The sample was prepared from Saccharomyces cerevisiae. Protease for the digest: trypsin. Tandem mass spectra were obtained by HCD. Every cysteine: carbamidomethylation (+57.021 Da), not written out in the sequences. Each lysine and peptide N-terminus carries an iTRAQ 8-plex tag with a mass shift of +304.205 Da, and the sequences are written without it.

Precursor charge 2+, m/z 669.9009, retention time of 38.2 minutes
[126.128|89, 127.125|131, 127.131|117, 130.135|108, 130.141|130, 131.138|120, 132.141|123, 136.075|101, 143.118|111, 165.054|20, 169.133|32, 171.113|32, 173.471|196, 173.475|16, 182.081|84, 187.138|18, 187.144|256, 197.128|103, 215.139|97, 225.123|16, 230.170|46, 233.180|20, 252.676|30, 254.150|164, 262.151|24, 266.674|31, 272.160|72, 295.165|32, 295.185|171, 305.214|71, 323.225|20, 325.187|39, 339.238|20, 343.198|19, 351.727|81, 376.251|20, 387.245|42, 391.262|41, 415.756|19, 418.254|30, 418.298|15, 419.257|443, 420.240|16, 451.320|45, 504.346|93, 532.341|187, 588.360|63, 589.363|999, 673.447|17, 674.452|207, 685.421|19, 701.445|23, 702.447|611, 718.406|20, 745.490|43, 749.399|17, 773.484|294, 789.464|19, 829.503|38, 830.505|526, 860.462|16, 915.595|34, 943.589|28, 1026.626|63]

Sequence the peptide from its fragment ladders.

Precursor m/z = 669.9009, charge = 2+, neutral mass = 1337.787 Da.

b series, reading in from the N-terminus, initial value a proton (1.007):
b1 419.257: +418.250 = N with the terminal +304.21
b2 532.341: +113.084 = L/I
b3 589.363: +57.022 = G
b4 702.447: +113.084 = L/I
b5 773.484: +71.037 = A
b6 830.505: +57.021 = G
b7 943.589: +113.084 = L/I
Step from the last b ion to MH+ less water: 377.19 = an open gap

Together the steps give NLGLAGL[gap 377.19], with each open stretch written as its mass. L = Leu or Ile.

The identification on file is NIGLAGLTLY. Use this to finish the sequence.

377.19: TLY, 377.195 by calculation
Whole peptide: calculated 1337.786 Da, measured 1337.787.

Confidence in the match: very high, 99%
Peak assignments: y1 = 182.081, y2 = 295.165, b1 = 419.257, b2 = 532.341, b3 = 589.363, b4 = 702.447, b5 = 773.484, b6 = 830.505, b7 = 943.589, b4-NH3 = 685.421, b8-H2O = 1026.626, a1 = 391.262, a2 = 504.346, a4 = 674.452, a5 = 745.490, a7 = 915.595, int. IG-CO = 143.118, int. IG = 171.113, int. LT-CO = 187.144, int. LT-H2O = 197.128, int. LT = 215.139, int. GLT-H2O = 254.150, int. GLT = 272.160, int. AGLT = 343.198, immonium Y = 136.075, cleaved tag = 305.214